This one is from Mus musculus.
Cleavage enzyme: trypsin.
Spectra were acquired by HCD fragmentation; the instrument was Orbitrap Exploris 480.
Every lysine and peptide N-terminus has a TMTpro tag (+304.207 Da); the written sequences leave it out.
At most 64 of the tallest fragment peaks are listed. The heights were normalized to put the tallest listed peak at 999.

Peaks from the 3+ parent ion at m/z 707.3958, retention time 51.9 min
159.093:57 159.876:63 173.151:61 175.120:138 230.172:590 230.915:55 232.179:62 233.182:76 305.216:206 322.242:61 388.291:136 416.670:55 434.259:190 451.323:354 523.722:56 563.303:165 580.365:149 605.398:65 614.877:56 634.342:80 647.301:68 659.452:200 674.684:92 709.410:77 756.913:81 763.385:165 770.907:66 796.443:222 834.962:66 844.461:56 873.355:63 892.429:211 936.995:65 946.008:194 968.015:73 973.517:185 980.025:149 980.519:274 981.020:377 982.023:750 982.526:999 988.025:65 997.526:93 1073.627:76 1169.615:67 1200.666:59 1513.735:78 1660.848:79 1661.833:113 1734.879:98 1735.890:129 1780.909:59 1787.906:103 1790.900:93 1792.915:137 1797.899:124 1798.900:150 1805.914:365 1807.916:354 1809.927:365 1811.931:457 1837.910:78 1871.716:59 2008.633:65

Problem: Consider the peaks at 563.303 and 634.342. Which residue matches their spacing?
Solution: A residue mass of 71.037, that of alanine (A), matches the observed gap of 71.039.

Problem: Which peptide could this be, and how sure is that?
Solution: EEAEEKSEEK
Conf.: 99%

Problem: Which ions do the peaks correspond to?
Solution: 305.216 tag ion; 434.259 b1; 451.323 y1; 563.303 b2; 580.365 y2; 614.877 y5 2+; 634.342 b3; 709.410 y3; 763.385 b4; 770.907 b8 2+; 796.443 y4; 834.962 y9-H2O 2+; 892.429 b5

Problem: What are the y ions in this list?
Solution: y1, y2, y3, y4 and y5.